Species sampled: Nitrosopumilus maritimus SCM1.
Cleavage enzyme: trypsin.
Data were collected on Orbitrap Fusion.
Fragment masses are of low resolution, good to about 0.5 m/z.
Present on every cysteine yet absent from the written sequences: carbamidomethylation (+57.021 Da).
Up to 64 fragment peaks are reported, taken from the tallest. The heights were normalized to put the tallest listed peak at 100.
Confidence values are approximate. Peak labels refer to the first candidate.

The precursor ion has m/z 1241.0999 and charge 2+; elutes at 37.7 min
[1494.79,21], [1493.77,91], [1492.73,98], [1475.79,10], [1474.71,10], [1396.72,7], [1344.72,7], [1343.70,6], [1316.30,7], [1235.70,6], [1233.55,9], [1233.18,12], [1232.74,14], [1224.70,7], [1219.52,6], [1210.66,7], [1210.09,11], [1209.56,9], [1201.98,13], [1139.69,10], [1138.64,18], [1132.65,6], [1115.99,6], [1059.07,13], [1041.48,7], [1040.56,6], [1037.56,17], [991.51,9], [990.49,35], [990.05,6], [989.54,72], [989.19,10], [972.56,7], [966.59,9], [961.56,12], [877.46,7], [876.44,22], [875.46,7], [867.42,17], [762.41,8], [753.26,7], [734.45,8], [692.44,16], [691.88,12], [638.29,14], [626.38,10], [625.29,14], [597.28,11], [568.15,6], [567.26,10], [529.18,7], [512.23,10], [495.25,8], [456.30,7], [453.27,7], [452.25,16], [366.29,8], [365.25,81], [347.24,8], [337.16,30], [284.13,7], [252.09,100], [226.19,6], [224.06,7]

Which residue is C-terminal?
It is lysine (K).

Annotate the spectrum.
224.06 (a3), 252.09 (b3), 337.16 (a4), 347.24 (b4-H2O), 365.25 (b4), 366.29 (b4 M+1), 452.25 (y4), 453.27 (y4 M+1), 567.26 (y5), 638.29 (y6), 734.45 (a8), 753.26 (y7), 762.41 (b8), 867.42 (y8), 876.44 (b9), 877.46 (b9 M+1), 961.56 (a10), 966.59 (y9), 972.56 (b10-NH3), 989.54 (b10), 1037.56 (y10), 1059.07 (y20 2+), 1138.64 (y11), 1139.69 (y11 M+1), 1209.56 (y12), 1343.70 (b13), 1474.71 (y14-H2O), 1475.79 (y14-H2O M+1), 1492.73 (y14), 1493.77 (y14 M+1)

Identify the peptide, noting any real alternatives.
GGHIPDANNIPWATAVNDADGTFK - 0.99

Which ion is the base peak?
m/z 252.09 is b3: the first 3 residues (GGH), charge 1+.